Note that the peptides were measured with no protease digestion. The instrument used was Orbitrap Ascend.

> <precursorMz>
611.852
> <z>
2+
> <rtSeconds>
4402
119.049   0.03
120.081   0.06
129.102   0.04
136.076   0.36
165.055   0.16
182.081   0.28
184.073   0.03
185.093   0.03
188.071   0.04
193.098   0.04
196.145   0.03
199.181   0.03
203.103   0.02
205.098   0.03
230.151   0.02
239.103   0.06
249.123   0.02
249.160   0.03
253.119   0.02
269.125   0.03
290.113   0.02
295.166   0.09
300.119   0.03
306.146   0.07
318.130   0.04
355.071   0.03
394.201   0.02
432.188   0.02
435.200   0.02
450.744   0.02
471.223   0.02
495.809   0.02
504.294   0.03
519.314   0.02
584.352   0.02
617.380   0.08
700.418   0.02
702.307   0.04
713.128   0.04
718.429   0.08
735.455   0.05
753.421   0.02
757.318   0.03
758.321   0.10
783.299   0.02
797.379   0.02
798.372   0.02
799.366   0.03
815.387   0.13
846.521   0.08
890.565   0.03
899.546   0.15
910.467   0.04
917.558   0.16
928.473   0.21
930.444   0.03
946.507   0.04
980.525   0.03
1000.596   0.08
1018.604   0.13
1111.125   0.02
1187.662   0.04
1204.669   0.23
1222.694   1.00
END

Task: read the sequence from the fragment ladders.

At charge 2+, a precursor m/z of 611.852 gives a neutral mass of 1221.689 Da.

b series, N-terminal end first, starting from the mass of a proton (1.007):
b? 504.294: +503.287 = a gap, not read here
b? 617.380: +113.086 = L/I
b? 718.429: +101.049 = T
b? 846.521: +128.092 = K
b? 917.558: +71.037 = A
b? 1018.604: +101.046 = T
Difference between MH+ less water and the last b ion: 186.08 = W

These steps get as far as [503.287 Da]LTKATW, leaving the gaps open. Any L could be I.

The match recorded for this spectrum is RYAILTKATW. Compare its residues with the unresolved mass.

RYAI accounts for the 503.287 gap (calc. 503.286).
Peptide mass: 1221.687 Da (calculated).

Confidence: 99%
Annotated peaks: 205.098 is y1; 306.146 is y2; 504.294 is b4; 617.380 is b5; 718.429 is b6; 846.521 is b7; 917.558 is b8; 1018.604 is b9; 700.418 is b6-H2O; 899.546 is b8-H2O; 1000.596 is b9-H2O; 1222.694 is precursor; 136.076 is Y immonium